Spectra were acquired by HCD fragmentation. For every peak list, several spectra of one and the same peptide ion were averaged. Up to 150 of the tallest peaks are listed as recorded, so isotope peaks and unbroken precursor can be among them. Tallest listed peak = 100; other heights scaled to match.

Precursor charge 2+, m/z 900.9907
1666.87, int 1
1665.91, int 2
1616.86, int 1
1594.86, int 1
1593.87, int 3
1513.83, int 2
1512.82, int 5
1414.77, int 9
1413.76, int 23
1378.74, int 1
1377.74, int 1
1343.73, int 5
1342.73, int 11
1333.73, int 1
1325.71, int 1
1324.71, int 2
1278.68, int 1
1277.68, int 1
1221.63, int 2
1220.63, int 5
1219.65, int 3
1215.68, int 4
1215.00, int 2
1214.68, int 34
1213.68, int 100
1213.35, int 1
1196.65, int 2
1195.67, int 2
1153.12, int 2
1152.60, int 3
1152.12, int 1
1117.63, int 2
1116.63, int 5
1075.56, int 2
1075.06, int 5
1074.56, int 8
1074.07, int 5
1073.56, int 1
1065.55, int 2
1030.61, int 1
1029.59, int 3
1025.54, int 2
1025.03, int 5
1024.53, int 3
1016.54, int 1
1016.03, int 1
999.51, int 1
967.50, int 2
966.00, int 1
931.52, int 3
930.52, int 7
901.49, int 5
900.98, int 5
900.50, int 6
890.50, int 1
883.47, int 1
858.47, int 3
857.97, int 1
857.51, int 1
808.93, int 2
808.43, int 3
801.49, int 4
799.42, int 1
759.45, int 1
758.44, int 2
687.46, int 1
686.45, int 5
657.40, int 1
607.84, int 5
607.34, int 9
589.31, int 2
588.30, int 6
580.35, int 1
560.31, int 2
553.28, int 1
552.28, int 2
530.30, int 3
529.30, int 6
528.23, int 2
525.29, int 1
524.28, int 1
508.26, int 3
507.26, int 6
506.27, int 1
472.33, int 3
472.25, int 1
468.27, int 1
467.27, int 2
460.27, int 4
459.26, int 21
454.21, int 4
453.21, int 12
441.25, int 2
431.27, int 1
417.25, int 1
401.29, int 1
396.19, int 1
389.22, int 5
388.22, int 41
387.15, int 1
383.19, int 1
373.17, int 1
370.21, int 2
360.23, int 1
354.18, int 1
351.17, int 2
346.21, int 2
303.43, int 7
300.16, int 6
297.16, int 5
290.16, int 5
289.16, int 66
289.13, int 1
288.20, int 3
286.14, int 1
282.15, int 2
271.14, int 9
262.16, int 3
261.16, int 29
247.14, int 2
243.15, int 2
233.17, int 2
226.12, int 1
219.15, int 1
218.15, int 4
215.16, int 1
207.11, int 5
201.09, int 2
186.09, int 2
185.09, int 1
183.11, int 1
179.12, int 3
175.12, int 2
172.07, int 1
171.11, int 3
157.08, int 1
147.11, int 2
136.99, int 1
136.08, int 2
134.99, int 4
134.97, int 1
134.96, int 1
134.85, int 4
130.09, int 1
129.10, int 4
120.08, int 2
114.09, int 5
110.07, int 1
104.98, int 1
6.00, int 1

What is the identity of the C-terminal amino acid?
R = arginine.

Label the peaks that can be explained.
* 1213.68 = y(11)
* 289.16 = b(2)
* 388.22 = b(3)
* 1214.68 = y(11) M+1
* 261.16 = a(2)
* 1413.76 = y(13)
* 459.26 = b(4)
* 1342.73 = y(12)
* 271.14 = b(2)-18
* 1414.77 = y(13) M+1
* 607.34 = y(11)^2
* 930.52 = y(8)
* 588.30 = b(5)
* 300.16 = internal VAE
* 686.45 = y(6)
* 290.16 = b(2) M+1
* 1512.82 = y(14)
* 1116.63 = y(10)
* 114.09 = a(1)
* 607.84 = y(11)^2 M+1
* 389.22 = b(3) M+1
* 1343.73 = y(12) M+1
* 801.49 = y(7)
* 460.27 = b(4) M+1
* 1215.68 = y(11) M+2
* 931.52 = y(8) M+1
* 171.11 = internal VA
* 262.16 = a(2) M+1
* 288.20 = y(2)
* 1029.59 = y(9)
* 472.33 = y(4)
* 247.14 = internal FV
* 1513.83 = y(14) M+1
* 1324.71 = y(12)-18
* 120.08 = immonium F
* 560.31 = a(5)
* 370.21 = b(3)-18
* 441.25 = b(4)-18
* 175.12 = y(1)
* 201.09 = internal AE
* 282.15 = internal VAE-18
* 1196.65 = y(11)-17
* 589.31 = b(5) M+1
* 1117.63 = y(10) M+1
* 528.23 = internal PSVED
* 1195.67 = y(11)-18
* 1325.71 = y(12)-18 M+1
* 401.29 = y(3)
* 185.09 = internal PS
* 360.23 = a(3)
* 687.46 = y(6) M+1
* 219.15 = internal FV-28
* 431.27 = a(4)

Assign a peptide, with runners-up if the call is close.
[+42.0106]-VFVAEPSVEDTIAILR (secure)

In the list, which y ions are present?
y1, y2, y3, y4, y6, y7, y8, y9, y10, y11, y12, y13 and y14.

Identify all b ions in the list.
b2, b3, b4 and b5.

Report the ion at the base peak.
Identity of m/z 1213.68: y(11) - the last 11 residues (PSVEDTIAILR), charge 1+.

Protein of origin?
Chaperone protein ClpB (clpB, P63284), residues 336 to 351.